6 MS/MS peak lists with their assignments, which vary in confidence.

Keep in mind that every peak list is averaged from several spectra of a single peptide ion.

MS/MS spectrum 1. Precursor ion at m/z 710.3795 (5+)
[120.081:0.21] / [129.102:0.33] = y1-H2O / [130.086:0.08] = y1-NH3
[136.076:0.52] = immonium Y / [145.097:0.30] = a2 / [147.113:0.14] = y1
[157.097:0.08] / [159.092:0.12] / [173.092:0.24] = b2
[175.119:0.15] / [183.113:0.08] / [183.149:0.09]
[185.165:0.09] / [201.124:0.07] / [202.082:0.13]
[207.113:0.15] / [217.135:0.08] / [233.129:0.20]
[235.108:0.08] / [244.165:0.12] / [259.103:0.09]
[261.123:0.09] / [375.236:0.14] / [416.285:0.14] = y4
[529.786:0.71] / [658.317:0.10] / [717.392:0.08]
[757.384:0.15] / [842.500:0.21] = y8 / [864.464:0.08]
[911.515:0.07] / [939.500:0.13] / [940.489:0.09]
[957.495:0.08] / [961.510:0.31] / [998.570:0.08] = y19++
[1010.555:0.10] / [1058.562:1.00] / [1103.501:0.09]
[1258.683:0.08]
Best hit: TASPYASYLQYGHIAGIDEILEGKKPITDLGVK
Confidence: weak

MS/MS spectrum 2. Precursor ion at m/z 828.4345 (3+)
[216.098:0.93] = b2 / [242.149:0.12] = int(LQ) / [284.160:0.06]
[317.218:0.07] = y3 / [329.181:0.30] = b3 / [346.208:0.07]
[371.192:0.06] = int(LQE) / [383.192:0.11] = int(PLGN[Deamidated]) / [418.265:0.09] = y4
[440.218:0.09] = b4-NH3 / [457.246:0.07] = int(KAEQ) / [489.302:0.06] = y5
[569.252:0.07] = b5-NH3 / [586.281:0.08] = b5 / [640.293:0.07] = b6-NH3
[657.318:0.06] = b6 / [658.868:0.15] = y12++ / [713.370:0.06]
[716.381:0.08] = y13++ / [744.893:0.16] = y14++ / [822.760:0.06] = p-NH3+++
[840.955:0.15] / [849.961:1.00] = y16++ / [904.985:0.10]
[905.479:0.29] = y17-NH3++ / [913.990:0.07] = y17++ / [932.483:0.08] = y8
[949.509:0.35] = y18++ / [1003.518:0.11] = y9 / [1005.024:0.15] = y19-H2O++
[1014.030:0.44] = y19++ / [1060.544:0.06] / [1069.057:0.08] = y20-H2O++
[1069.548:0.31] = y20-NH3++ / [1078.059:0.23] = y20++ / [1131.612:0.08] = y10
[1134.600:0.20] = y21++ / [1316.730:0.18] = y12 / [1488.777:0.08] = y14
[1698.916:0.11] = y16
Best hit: TNLQEAQPLGN[Deamidated]GKKAEQWATGLK
Confidence: very strong

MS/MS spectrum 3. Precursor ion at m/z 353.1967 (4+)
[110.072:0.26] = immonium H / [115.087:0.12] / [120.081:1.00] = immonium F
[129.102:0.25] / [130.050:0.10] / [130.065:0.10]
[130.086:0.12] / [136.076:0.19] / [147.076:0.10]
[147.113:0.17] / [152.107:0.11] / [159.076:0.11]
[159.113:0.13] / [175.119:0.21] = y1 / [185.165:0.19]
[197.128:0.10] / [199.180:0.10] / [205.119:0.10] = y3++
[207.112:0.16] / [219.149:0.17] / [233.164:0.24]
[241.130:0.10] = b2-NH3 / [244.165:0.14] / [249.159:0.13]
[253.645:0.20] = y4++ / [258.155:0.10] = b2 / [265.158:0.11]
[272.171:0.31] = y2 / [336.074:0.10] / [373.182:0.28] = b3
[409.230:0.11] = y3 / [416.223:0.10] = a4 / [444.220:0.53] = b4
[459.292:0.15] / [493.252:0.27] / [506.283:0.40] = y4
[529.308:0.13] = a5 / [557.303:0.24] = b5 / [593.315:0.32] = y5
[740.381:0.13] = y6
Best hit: TRN[Deamidated]AIIFSPHPR
Confidence: very strong

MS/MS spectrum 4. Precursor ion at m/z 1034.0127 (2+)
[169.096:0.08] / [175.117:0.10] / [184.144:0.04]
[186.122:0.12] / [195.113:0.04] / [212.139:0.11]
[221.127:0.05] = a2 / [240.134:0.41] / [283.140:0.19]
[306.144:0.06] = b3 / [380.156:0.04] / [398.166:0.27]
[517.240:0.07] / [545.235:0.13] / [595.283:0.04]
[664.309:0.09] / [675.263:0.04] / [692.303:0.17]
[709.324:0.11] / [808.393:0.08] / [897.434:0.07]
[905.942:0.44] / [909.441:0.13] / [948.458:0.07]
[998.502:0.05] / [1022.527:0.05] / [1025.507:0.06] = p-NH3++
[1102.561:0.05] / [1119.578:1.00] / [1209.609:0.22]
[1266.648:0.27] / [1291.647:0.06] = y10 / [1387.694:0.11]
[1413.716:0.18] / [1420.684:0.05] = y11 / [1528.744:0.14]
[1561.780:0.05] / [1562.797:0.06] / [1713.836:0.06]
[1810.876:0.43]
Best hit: TFGVEIEN[Deamidated]QHYQQFVVK
Confidence: weak

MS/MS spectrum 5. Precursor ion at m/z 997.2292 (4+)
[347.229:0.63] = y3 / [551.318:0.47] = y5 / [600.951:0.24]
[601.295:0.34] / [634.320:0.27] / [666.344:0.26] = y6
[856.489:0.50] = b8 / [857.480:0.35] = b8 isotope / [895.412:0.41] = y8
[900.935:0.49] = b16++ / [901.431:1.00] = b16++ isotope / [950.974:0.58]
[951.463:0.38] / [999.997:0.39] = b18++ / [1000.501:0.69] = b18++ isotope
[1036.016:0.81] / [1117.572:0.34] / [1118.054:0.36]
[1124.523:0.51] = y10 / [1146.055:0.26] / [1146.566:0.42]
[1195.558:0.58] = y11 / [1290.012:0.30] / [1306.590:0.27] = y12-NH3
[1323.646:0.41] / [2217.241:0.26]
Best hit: TRVTLLGDYAHTHGYDVVAYGNTGTQAQTDNDGFLSK
Confidence: strong

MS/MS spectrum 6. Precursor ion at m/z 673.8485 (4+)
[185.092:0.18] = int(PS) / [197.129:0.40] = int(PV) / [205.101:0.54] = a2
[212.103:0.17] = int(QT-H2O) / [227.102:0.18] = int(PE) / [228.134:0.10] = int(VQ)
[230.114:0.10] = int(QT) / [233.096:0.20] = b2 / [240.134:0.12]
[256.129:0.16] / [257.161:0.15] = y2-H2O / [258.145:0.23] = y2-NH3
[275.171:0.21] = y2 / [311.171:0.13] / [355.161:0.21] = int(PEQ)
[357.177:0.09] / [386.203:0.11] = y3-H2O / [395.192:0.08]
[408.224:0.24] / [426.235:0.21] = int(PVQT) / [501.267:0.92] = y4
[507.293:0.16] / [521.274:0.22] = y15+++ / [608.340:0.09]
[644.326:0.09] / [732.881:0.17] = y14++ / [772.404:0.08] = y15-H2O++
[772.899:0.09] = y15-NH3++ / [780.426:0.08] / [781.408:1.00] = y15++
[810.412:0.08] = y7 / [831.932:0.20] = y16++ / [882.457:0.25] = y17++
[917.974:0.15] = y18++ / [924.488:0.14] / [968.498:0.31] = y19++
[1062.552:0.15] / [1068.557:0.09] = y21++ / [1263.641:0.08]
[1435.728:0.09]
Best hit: TMPVQTVTATTPSGSRPAVTAHPEQK
Confidence: strong

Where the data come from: In terms of species, the sample is from Escherichia coli. Precursor fragmentation: HCD.